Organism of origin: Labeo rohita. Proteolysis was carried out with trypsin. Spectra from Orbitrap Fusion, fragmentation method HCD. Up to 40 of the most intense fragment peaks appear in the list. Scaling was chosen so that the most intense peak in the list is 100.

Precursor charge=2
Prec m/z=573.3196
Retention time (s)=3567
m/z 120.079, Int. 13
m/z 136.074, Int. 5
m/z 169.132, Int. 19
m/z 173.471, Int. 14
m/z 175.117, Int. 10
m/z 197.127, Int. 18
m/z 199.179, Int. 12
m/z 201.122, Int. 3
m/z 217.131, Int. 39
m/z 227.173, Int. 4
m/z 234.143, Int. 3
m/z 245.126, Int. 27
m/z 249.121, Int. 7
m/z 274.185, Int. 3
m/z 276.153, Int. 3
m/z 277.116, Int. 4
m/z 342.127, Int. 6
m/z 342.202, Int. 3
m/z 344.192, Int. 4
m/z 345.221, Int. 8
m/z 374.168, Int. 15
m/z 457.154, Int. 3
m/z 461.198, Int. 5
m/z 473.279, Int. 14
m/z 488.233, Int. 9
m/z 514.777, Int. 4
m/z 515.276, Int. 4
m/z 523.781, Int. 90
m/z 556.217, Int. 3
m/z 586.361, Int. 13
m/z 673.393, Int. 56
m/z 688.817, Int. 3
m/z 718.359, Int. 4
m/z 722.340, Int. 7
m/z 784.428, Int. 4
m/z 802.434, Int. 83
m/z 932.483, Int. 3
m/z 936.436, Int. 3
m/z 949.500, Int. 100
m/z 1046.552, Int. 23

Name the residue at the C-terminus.
The residue is arginine (R).

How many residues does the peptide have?
10 residues long.

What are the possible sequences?
* VPFESLQAVR | high

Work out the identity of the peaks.
ion	m/z
y1+ +R	175.117
y2+ +V	274.185
y3+ +A	345.221
y4+ +Q	473.279
y5+ +L	586.361
y6+ +S	673.393
y7+ +E	802.434
y8+ +F	949.500
y9+ +P	1046.552
y9++	523.781
b2+ +VP	197.127
b3+ +F	344.192
y7-H2O+	784.428
y8-NH3+	932.483
y9-H2O++	514.777
a2+	169.132
SL internal	201.122
PF-CO internal	217.131
PF internal	245.126
FE-CO internal	249.121
FE internal	277.116
PFE internal	374.168
PFES internal	461.198
imm F	120.079
y9-H2O++ isotope	515.276
Likely also present: LLDPEDVDVPHPDEK [z=3] - b2+ 227.173, y2+ 276.153, b3+ 342.202, y4+ 488.233, y6+ 722.340, y8+ 936.436